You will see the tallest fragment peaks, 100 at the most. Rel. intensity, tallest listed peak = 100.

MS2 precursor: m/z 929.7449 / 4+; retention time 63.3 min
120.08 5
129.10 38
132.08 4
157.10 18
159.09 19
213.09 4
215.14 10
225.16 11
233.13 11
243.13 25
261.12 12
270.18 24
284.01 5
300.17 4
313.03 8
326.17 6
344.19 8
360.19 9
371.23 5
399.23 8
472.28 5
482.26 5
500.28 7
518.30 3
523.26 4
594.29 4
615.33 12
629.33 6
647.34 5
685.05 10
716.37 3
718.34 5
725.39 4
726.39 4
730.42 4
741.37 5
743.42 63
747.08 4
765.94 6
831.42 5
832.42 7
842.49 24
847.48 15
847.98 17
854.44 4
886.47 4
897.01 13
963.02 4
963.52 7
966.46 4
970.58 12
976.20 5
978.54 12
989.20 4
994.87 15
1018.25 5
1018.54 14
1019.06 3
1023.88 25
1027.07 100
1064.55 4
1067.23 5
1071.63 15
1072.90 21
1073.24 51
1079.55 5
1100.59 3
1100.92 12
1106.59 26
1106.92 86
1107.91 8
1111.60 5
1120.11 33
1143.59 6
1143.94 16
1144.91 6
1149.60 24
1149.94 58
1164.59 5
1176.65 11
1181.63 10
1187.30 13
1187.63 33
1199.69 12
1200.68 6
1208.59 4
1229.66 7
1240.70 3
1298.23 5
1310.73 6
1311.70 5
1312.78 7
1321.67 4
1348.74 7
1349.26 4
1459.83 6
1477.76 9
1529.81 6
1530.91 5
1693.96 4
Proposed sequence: GVLETFSGTETNKIWPYVYAFLQTKVPQRSQK
Est. probability: 99%
Calculated monoisotopic mass: 3714.9410 Da
Precursor error: +2.6 ppm
Intensity explained: 81%
Cleavages seen: 22 of 31
Protein's organism: Homo sapiens
Order not shown by the fragments: G1-V2, G8-N12, P27-Q28, R29-K32
Peak labels: {"imm. F": 120.08, "a2": 129.10, "b2": 157.10, "imm. W": 159.09, "LE-CO internal": 215.14, "PY-CO internal": 233.13, "LE internal": 243.13, "PY internal": 261.12, "b3": 270.18, "IW internal": 300.17, "LET-H2O internal": 326.17, "LET internal": 344.19, "PYV internal": 360.19, "a4": 371.23, "b4": 399.23, "a5": 472.28, "b5-H2O": 482.26, "b5": 500.28, "y4": 518.30, "PYVY internal": 523.26, "PYVYA internal": 594.29, "b6-H2O": 629.33, "b6": 647.34, "y17+++": 685.05, "b7-H2O": 716.37, "y6-NH3": 726.39, "y12++": 730.42, "y6": 743.42, "y18+++": 747.08, "y13++": 765.94, "b15++": 832.42, "y7": 842.49, "y14++": 847.48, "y14++ iso1": 847.98, "y15++": 897.01, "y8": 970.58, "y16++": 978.54, "y25+++": 994.87, "y17-NH3++": 1018.54, "y26+++": 1023.88, "y17++": 1027.07, "y9": 1071.63, "y27+++": 1072.90, "y27+++ iso1": 1073.24, "y28+++": 1106.59, "y28+++ iso1": 1106.92, "y18-NH3++": 1111.60, "y18++": 1120.11, "y29+++": 1149.60, "y29+++ iso1": 1149.94, "y19++": 1176.65, "y30+++": 1187.30, "y30+++ iso1": 1187.63, "y10": 1199.69, "y20++": 1240.70, "y11": 1312.78, "y12": 1459.83, "b14": 1477.76, "y14": 1693.96}

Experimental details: The sample under study is from Homo sapiens. The digest was prepared with trypsin. Fragmentation mode: HCD.